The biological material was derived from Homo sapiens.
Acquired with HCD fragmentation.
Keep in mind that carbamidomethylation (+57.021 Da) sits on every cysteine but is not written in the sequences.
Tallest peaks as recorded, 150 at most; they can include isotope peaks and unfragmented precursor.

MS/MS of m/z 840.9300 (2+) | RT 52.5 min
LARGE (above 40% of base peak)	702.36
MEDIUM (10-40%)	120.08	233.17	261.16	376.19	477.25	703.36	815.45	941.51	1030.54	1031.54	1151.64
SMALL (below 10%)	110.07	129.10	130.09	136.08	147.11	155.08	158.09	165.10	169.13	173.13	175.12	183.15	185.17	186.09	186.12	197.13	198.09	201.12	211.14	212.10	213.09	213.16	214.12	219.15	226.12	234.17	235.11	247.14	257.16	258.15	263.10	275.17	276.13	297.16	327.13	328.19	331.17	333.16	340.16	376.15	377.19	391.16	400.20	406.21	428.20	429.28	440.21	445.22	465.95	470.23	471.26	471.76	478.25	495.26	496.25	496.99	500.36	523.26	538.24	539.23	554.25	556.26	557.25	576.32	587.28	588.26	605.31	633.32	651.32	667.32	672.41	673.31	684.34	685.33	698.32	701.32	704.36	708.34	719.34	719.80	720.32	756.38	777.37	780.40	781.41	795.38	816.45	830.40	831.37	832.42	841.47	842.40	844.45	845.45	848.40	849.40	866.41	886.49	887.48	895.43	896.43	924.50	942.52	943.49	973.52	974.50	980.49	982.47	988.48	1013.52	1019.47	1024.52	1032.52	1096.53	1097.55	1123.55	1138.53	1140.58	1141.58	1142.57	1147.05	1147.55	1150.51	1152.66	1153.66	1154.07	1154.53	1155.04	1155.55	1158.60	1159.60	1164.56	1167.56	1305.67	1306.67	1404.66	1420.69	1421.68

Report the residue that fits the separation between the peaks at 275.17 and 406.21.
Subtraction gives 131.04, which matches the residue mass of methionine (M) (131.04).

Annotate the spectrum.
immonium F	120.08
y(1)-H2O	129.10
y(1)-NH3	130.09
y(1)	147.11
internal-QG-CO	158.09
internal-IP-CO	183.15
internal-QG	186.09
internal-IP	211.14
internal-PQ	226.12
a(2)	233.17
a(2) iso1	234.17
internal-DF-CO	235.11
y(2)-H2O	257.16
y(2)-NH3	258.15
b(2)	261.16
internal-DF	263.10
y(2)	275.17
internal-FQ	276.13
internal-PQA	297.16
internal-FQG	333.16
b(3)	376.19
b(3) iso1	377.19
internal-DFQ	391.16
y(3)	406.21
internal-PQAM	428.20
y(4)	477.25
a(4)	495.26
b(4)	523.26
internal-PQAMQ	556.26
y(5)	605.31
b(5)	651.32
y(6)-NH3	685.33
y(6)	702.36
y(6) iso1	703.36
b(6)	708.34
y(7)	815.45
y(7) iso1	816.45
precursor-NH3++	832.42
b(8)-H2O	848.40
b(8)-H2O iso1	849.40
b(8)	866.41
y(8)	886.49
y(9)	973.52
y(10)-NH3	1013.52
y(10)	1030.54
y(10) iso1	1031.54
y(11)-H2O	1140.58
y(11)-NH3	1141.58
y(11)-NH3 iso1	1142.57
y(11)	1158.60
y(11) iso1	1159.60
y(12)	1305.67
y(12) iso1	1306.67
y(13)	1420.69

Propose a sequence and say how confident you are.
FLDFQGSAIPQAMQK (0.99)

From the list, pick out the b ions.
b2, b3, b4, b5, b6 and b8.